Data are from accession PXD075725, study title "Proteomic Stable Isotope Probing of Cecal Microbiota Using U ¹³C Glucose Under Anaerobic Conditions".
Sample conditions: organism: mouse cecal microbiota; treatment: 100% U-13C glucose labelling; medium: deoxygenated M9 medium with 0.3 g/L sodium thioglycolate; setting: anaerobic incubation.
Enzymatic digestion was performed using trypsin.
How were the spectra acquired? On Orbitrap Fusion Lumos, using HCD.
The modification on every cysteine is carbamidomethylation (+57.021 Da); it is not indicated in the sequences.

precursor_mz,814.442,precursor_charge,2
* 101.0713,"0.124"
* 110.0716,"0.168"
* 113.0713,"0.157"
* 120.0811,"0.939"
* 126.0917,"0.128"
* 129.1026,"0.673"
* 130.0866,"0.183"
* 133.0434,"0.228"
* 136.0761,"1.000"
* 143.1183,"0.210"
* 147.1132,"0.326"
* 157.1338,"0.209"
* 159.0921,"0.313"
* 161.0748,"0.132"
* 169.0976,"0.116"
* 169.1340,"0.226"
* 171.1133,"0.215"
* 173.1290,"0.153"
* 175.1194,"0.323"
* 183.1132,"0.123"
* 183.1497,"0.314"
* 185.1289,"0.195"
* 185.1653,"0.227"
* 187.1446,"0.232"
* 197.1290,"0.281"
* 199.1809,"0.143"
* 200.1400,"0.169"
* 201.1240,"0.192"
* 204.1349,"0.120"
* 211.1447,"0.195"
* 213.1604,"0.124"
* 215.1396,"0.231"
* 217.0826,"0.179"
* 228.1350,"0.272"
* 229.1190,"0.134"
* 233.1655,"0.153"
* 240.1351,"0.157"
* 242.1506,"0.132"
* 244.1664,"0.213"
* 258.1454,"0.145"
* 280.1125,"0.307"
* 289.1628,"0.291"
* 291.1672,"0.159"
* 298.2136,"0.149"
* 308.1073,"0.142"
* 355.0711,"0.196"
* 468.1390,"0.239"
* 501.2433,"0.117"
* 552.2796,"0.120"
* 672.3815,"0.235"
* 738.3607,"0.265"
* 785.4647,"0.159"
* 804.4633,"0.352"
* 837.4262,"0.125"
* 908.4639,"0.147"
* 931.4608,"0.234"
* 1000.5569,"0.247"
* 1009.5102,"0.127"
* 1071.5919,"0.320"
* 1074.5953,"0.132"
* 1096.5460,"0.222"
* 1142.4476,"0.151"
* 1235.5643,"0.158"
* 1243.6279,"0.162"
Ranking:
#1 INSELANTLGNLVNR (90%)
Elemental formula: C68H118N22O24
Monoisotopic mass: 1626.8689 Da
Matched intensity: 14%
Cleavages seen: 7 of 14
Neutral mass: 1626.869 Da
Order not shown by the fragments: I1-N2, S3-L5, N7-T8, G10-V13
Fragment ions:
175.12	y(1)
289.16	y(2)
672.38	y(6)
785.46	y(7)
1000.56	y(9)
1071.59	y(10)
228.14	b(2)
200.14	a(2)